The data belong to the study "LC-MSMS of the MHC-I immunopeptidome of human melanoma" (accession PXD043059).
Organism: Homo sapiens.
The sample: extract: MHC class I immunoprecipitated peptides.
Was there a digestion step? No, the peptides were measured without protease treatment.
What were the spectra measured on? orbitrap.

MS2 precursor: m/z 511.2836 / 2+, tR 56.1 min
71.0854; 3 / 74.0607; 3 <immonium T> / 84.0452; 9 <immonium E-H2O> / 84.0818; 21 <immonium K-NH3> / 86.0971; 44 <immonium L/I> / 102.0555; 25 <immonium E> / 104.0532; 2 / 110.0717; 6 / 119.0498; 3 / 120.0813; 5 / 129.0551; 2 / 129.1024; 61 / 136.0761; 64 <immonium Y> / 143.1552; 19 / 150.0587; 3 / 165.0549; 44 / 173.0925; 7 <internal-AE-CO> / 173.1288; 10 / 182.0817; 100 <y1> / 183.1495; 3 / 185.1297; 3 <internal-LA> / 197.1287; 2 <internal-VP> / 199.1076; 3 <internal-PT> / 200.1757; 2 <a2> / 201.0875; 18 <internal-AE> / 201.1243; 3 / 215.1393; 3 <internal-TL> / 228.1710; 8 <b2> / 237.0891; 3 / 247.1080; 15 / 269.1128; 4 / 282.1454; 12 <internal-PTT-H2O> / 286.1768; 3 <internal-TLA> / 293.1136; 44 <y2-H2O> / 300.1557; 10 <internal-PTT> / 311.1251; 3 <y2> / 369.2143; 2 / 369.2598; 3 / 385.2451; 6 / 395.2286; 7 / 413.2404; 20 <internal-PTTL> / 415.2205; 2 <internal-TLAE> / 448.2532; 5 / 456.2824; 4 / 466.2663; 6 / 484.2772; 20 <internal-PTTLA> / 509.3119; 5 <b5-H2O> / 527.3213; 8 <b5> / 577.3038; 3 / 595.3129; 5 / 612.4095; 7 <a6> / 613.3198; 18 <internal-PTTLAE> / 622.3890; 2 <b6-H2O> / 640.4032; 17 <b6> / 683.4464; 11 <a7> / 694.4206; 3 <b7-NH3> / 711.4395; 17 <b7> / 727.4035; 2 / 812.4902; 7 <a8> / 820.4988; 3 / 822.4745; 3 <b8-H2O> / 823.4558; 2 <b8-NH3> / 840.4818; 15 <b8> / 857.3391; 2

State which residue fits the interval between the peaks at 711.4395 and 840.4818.
The spacing comes out at 129.0423. That corresponds to glutamate (E), residue mass 129.0426.

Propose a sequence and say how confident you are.
KVPTTLAEY
Certainty: near certain

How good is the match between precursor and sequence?
Calc. m/z 511.2819, error +3.4 ppm.